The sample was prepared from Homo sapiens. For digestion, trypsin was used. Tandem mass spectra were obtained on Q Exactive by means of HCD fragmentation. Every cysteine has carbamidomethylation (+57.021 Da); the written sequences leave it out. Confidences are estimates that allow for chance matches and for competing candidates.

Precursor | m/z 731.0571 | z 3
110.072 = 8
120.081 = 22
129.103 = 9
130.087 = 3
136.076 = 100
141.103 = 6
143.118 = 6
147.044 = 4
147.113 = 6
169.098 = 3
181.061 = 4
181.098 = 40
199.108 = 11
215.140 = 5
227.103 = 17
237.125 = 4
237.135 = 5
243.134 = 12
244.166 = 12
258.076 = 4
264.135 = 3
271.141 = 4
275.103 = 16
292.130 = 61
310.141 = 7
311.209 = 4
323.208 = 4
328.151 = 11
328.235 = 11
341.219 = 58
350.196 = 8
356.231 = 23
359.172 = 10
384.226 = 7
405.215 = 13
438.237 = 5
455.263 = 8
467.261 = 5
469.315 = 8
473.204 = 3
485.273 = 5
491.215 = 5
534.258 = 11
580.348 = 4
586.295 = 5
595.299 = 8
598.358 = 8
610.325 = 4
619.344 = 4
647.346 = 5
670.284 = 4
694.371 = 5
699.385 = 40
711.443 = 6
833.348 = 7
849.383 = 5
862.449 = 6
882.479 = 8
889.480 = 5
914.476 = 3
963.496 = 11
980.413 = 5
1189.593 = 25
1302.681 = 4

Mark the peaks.
m/z 120.081: imm. F
m/z 129.103: y1-H2O
m/z 130.087: y1-NH3
m/z 136.076: imm. Y
m/z 147.113: y1
m/z 199.108: internal PE-CO
m/z 215.140: internal LE-CO
m/z 227.103: internal PE
m/z 243.134: internal LE
m/z 244.166: y2
m/z 264.135: a2
m/z 275.103: b2-NH3
m/z 292.130: b2
m/z 310.141: internal PET-H2O
m/z 323.208: y3-H2O
m/z 328.151: internal PET
m/z 328.235: internal IK[GG]-CO
m/z 341.219: y3
m/z 350.196: y6 2+
m/z 356.231: internal IK[GG]
m/z 359.172: internal PFN
m/z 405.215: b3
m/z 438.237: y4-NH3
m/z 455.263: y4
m/z 467.261: internal EIK[GG]-H2O
m/z 469.315: internal IK[GG]I
m/z 485.273: internal EIK[GG]
m/z 491.215: internal PETY
m/z 534.258: b4
m/z 586.295: y10-H2O 2+
m/z 595.299: y10 2+
m/z 598.358: internal LEIK[GG]
m/z 619.344: a5
m/z 647.346: b5
m/z 699.385: y6
m/z 862.449: y7
m/z 889.480: b6
m/z 963.496: y8
m/z 1189.593: y10
m/z 1302.681: y11

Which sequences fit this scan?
{"YQLEIK[GG]IPETYPFNPPK": "99%"}

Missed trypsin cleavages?
It has none.

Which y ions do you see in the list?
y1, y2, y3, y4, y6, y7, y8, y10 and y11.

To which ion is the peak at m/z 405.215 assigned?
The annotation at m/z 405.215 is b3, which stands for the first 3 residues (YQL), charge 1+.